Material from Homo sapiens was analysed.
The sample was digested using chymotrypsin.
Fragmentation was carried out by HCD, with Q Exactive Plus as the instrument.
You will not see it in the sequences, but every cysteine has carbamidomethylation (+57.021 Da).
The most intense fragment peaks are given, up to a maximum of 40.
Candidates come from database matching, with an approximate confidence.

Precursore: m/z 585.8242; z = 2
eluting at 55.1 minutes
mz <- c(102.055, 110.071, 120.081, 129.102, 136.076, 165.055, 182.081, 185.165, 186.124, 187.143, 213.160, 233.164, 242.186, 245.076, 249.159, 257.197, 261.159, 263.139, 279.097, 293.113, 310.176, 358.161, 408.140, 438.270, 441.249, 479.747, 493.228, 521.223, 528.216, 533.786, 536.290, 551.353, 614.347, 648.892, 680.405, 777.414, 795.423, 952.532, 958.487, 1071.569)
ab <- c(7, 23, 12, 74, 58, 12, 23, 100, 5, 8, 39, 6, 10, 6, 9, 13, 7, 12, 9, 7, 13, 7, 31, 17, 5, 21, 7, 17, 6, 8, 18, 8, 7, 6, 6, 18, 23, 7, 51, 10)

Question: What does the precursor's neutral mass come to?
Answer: That works out to 1169.634 Da: (m/z − 1.00728) × 2.

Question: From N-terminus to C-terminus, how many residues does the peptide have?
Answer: Residue count: 9.

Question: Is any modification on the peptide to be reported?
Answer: No modifications to list.

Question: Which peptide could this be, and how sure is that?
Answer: VLYDEIKKY - near certain, 99%

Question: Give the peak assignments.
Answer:
mz,ion
102.055,immonium E
136.076,immonium Y
182.081,y1
185.165,a2
213.160,b2
242.186,internal IK
245.076,internal DE
257.197,internal KK
279.097,internal YD
310.176,y2
358.161,internal DEI
408.140,internal YDE
438.270,y3
479.747,y7 2+
521.223,internal LYDE
536.290,y8 2+
551.353,y4
777.414,y6-H2O
795.423,y6
958.487,y7
1071.569,y8

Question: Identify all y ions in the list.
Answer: y1, y2, y3, y4, y6, y7 and y8.

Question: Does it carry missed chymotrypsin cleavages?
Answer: The chain stayed uncut after L2 and Y3, which makes 2.

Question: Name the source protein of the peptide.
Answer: ADP/ATP translocase 1 (SLC25A4, P12235), residues 289 to 297; it is shared, with other genes numbering 1.

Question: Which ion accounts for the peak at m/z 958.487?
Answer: Identity of m/z 958.487: y7 - the last 7 residues (YDEIKKY), charge 1+.